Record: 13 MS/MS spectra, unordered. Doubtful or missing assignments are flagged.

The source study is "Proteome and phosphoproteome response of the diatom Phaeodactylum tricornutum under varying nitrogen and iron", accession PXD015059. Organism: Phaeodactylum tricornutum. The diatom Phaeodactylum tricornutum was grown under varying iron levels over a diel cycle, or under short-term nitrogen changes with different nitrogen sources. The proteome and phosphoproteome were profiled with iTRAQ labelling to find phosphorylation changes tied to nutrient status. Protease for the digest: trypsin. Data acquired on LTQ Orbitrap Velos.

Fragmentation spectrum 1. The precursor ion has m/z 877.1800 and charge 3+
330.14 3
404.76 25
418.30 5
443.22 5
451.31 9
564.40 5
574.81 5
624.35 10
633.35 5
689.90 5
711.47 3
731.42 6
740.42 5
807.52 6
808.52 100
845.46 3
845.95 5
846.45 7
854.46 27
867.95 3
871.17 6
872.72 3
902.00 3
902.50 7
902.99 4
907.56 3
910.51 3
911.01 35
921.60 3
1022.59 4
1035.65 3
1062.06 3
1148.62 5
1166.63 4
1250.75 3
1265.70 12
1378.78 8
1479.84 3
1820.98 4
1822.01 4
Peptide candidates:
#1 (+304.21)-IFQTIDGSVLTNNIPFIK(+304.21) with an M+1 precursor - very strong
Calculated mass: 2627.5148 Da
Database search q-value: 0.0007
Source protein: Pap-fibrillin-ii (PHATRDRAFT_55153, B7GD41)
Annotated peaks: y4 (808.52); y4++ (404.76); b9 (1265.70); y1 (451.31); b10 (1378.78); precursor-NH3+++ (871.17); b1 (418.30); y2 (564.40); b8-H2O (1148.62); internal-LTNN (443.22); b8 (1166.63); b6 (1022.59); b14 (1820.98); b5 (907.56); internal-TNN (330.14); y5 (921.60); y8 (1250.75); y3 (711.47); y6 (1035.65); b11 (1479.84)

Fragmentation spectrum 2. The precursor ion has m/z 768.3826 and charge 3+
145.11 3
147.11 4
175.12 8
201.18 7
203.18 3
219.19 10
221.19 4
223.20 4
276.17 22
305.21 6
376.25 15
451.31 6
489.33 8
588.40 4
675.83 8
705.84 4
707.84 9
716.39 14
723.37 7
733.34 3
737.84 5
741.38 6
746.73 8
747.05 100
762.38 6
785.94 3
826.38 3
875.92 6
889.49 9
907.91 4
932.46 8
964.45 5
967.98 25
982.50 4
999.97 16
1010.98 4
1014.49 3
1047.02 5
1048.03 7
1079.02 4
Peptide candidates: unknown

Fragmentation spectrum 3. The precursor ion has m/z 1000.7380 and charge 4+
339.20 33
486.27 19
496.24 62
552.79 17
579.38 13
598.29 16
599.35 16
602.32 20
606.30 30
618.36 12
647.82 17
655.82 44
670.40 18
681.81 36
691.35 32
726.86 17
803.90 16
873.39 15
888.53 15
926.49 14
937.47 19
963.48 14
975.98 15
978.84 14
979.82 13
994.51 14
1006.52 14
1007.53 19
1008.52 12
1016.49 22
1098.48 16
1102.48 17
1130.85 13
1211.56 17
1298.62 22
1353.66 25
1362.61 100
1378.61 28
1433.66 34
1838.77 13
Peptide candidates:
#1 (+304.21)-GAM(+31.99)DNC(+57.02)IIVAATASDAAPLQFLAPYTGAAM(+15.99)GEFFR - very weak
Annotated peaks: y12 (1362.61); y12++ (681.81); y13 (1433.66); internal-PLQ (339.20); y18++ (1016.49); internal-C(+57.02)IIV (486.27); y10 (1102.48); b8 (1211.56); internal-PLQFL (599.35); b7 (1098.48); y4 (598.29); y7 (873.39)

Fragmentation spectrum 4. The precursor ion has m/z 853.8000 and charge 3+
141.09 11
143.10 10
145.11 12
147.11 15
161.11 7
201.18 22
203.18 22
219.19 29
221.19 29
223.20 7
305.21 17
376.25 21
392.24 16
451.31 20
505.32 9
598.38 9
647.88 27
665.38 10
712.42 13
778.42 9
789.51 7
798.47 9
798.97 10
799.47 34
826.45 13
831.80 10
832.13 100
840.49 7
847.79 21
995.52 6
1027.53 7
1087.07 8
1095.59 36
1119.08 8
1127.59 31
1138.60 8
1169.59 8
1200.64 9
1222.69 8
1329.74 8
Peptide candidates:
#1 (+304.21)-SIGQK(+304.21)GDNM(+15.99)YQNFK(+304.21) with an M+1 precursor - very strong
Calculated mass: 2557.3727 Da
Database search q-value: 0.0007
Source protein: PsbP C-terminal domain-containing protein (PTTT1_LOCUS44859, A0A8J9T4G4)
Annotated peaks: precursor-CH4SO+++ (832.13); b7++ (647.88); precursor-NH3+++ (847.79); y1 (451.31); cleaved tag (305.21); b1 (392.24); y3 (712.42); b9++ (778.42); b2 (505.32); y2 (598.38); y12++ (1027.53); y4 (840.49)

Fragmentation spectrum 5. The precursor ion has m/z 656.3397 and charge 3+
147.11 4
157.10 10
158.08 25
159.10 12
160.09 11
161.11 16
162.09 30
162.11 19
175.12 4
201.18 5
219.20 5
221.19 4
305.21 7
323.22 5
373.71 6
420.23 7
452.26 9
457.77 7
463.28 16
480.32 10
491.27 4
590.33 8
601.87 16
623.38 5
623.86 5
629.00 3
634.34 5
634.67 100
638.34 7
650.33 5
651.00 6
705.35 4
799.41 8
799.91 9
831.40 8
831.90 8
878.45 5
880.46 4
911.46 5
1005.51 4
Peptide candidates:
#1 (+304.21)-NNGRPVAM(+15.99)TDSLTGGR with an M+1 precursor - weak
Annotated peaks: precursor-CH4SO+++ (634.67); b3 (590.33); b4++ (373.71); precursor-NH3+++ (650.33); y1 (175.12); y7 (705.35)

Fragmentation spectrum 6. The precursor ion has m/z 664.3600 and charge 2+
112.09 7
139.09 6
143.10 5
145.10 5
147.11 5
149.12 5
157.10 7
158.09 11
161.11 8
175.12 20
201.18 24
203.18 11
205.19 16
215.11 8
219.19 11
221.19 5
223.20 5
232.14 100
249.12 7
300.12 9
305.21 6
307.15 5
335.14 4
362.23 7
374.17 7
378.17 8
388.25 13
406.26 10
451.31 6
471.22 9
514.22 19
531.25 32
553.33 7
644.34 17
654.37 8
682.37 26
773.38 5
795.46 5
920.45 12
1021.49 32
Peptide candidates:
#1 (+304.21)-TFEIPSDGR with an M+2 precursor - very strong
Calculated mass: 1324.6930 Da
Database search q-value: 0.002
Source protein: Isocitrate dehydrogenase (NADP(+)) (PHATRDRAFT_45017, B7FVA8)
Annotated peaks: y2 (232.14); y5 (531.25); b3 (682.37); y1 (175.12); y5-NH3 (514.22); y6 (644.34); y8 (920.45); y1-NH3 (158.09); b1 (406.26); internal-PSD (300.12); y2-NH3 (215.11); a3 (654.37); Imm-R-NH3 (112.09); b2 (553.33); b4 (795.46); y7 (773.38)

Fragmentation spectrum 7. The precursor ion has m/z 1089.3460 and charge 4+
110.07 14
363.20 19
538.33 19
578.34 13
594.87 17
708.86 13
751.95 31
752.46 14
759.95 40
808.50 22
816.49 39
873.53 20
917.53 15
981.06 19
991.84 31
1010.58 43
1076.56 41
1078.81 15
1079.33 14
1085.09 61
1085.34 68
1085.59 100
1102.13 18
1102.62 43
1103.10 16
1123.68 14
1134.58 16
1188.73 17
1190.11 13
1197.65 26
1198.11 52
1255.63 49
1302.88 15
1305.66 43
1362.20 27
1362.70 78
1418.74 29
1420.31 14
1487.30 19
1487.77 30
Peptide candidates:
#1 (+304.21)-IIQH(+15.99)TLEIIHLLTDQNPVQVVVDAIINSGPREDSTR - very weak
Annotated peaks: precursor-NH3++++ iso2 (1085.59); y25++ iso1 (1362.70); precursor-NH3++++ iso1 (1085.34); precursor-NH3++++ (1085.09); y24++ (1305.66); y20++ (1076.56); b10++ (759.95); b11++ (816.49); y27+++ (991.84); y26++ (1418.74); y25++ (1362.20); y27++ (1487.30); b14++ (981.06); y3 (363.20); b16++ (1102.13); Imm-H (110.07); b7++ (578.34)

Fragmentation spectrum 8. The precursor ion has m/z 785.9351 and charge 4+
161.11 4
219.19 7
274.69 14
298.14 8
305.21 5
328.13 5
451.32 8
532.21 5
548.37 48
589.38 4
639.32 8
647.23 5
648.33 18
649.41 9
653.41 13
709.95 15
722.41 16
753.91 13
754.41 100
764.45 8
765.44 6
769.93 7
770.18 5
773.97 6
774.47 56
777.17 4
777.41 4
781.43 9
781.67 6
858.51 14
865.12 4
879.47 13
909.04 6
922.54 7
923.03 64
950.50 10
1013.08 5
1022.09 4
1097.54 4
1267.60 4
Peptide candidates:
#1 (+304.21)-K(+304.21)LAQQQIEPAEPTM(+15.99)ADDTPK(+304.21) with an M+1 precursor - very strong
Calculated mass: 3138.6999 Da
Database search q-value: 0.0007
Source protein: Uncharacterized protein (PTTT1_LOCUS13886, A0A8J9X509)
Annotated peaks: b11++ (923.03); b8++ (774.47); y2 (548.37); y9++ (648.33); b7++ (709.95); b10++ (858.51); y2++ (274.69); b6++ (653.41); y5 (879.47); y6 (950.50); y3 (649.41); precursor-NH3++++ (781.43); y4 (764.45); y1 (451.32); internal-EPA (298.14); y9-H2O++ (639.32); precursor-NH3++++ iso1 (781.67); b13-H2O++ (1013.08); internal-PTM(+15.99)ADD (647.23); y7 (1097.54); b13++ (1022.09); b5++ (589.38)

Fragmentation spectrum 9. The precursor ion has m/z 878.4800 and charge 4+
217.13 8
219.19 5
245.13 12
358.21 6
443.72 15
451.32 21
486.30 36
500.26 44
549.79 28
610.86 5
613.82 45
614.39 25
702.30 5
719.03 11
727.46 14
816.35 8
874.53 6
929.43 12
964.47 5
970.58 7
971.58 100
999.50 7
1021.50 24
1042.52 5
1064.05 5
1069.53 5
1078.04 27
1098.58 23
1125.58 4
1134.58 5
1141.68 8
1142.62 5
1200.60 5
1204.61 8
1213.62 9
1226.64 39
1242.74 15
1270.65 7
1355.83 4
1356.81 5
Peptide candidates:
#1 (+304.21)-HDSQNLVQPGFDGLN(+0.98)NLITGLPFLYK(+304.21) with an M+1 precursor - moderate
#2 (+304.21)-HDSQNLVQPGFDGLNN(+0.98)LITGLPFLYK(+304.21) with an M+1 precursor - very weak
Source protein: Protein fucoxanthin chlorophyll a/c protein (PTTT1_LOCUS22645, A0A8J9S671)
Annotated peaks for the first candidate: y5 (971.58); b8++ (613.82); b6++ (500.26); b8 (1226.64); y5++ (486.30); b7++ (549.79); b17++ (1078.04); y2 (614.39); b16++ (1021.50); b7 (1098.58); y1 (451.32); b5++ (443.72); y8 (1242.74); y3 (727.46); internal-PF (245.13); b20++ (1213.62); internal-PF-CO (217.13); y7 (1141.68); b20-H2O++ (1204.61); b6 (999.50); internal-LPF (358.21); y4 (874.53); b15++ (964.47); y18++ (1142.62); b17-NH3++ (1069.53); b18++ (1134.58); y9 (1355.83); b18-H2O++ (1125.58)

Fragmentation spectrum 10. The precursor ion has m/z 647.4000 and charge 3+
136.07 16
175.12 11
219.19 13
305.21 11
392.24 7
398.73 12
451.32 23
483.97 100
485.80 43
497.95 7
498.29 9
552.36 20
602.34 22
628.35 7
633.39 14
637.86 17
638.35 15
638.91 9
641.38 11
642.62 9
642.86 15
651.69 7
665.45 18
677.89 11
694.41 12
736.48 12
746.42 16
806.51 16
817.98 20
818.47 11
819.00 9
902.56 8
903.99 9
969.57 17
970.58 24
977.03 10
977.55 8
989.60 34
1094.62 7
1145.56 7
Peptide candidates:
#1 (+304.21)-FLQLYPHALTK(+304.21) with an M+1 precursor - very strong
Calculated mass: 1938.1552 Da
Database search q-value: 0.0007
Source protein: AP-2 complex subunit alpha (AP1alpha, B7FY75)
Annotated peaks: y6++ (485.80); y6 (970.58); y1 (451.32); b7++ (602.34); y2 (552.36); y3 (665.45); b8++ (637.86); b5 (969.57); Imm-Y (136.07); b4 (806.51); y4 (736.48); b9++ (694.41); cleaved tag (305.21); precursor-NH3+++ (641.38)

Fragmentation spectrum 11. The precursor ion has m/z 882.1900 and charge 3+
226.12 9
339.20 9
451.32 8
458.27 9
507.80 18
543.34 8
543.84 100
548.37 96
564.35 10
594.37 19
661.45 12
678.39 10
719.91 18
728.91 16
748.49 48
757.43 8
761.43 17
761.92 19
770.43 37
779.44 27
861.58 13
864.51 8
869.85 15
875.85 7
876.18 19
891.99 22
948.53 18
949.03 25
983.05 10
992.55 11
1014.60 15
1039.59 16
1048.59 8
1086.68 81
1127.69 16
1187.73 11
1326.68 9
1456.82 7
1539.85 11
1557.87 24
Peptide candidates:
#1 (+304.21)-LHNVFVIGNGTTPQISLPK(+304.21) with an M+1 precursor - very strong
Calculated mass: 2642.5369 Da
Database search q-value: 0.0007
Source protein: 40S ribosomal protein S4 (PHATRDRAFT_17324, B7FNY3)
Annotated peaks: y7++ (543.84); y2 (548.37); y7 (1086.68); y4 (748.49); b12-H2O++ (770.43); b12++ (779.44); b15++ iso1 (949.03); b12 (1557.87); b14++ (891.99); precursor-H2O+++ iso1 (876.18); y8++ (594.37); b15++ (948.53); b6++ (507.80); b11-H2O++ (719.91); b7 (1127.69); b17-H2O++ (1039.59); b11++ (728.91); b6 (1014.60); y3 (661.45); b12-H2O (1539.85); y8 (1187.73); b10++ (678.39); b16-H2O++ (983.05); b7++ (564.35); b5++ (458.27); internal-PQI (339.20); internal-PQ (226.12); y1 (451.32); b17++ (1048.59); b11 (1456.82); precursor-H2O+++ (875.85)

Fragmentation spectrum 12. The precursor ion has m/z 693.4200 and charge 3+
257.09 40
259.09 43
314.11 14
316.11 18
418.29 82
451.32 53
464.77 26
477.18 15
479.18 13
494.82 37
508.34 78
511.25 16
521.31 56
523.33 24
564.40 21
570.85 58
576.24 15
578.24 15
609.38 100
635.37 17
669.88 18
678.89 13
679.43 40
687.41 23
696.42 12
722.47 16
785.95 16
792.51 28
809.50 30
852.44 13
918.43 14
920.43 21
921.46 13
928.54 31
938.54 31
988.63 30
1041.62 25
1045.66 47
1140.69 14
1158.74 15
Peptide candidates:
#1 (+304.21)-IPAVQ(+0.98)NLVESLTGK(+304.21) - weak
#2 (+304.21)-IPAVQN(+0.98)LVESLTGK(+304.21) - weak
Same sequence; the site is what is uncertain.
Source protein: Chaperone protein dnaK (dnaK, A0T0H7)
Annotated peaks for the first candidate: y3 (609.38); b1 (418.29); y2 (508.34); y1 (451.32); y6 (938.54); b6 (928.54); y5 (809.50); b7 (1041.62); precursor-H2O+++ (687.41); y4 (722.47); internal-PAVQ(+0.98)N (511.25); b8 (1140.69)

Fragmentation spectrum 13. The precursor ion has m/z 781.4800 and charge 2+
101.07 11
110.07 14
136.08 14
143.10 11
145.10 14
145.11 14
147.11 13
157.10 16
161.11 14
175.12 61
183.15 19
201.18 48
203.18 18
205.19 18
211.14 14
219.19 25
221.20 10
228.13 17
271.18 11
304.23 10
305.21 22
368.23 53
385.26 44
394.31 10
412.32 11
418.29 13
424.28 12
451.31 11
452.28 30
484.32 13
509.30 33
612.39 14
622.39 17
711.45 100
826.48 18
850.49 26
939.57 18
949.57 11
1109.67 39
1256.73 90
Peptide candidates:
#1 (+304.21)-FGILDVQVPLR with an M+1 precursor - very strong
Calculated mass: 1559.9342 Da
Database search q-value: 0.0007
Source protein: Uncharacterized protein (PTTT1_LOCUS52116, A0A8J9TZC9)
Annotated peaks: y6 (711.45); b9-NH3 (1256.73); y1 (175.12); y3-NH3 (368.23); y3 (385.26); y10 (1109.67); b2 (509.30); b1 (452.28); b5 (850.49); internal-PL-CO (183.15); y7 (826.48); y8 (939.57); b3 (622.39); internal-VQ (228.13); internal-PL (211.14); y5 (612.39); y4 (484.32); a1 (424.28); b6 (949.57); Imm-Q (101.07); y2-NH3 (271.18)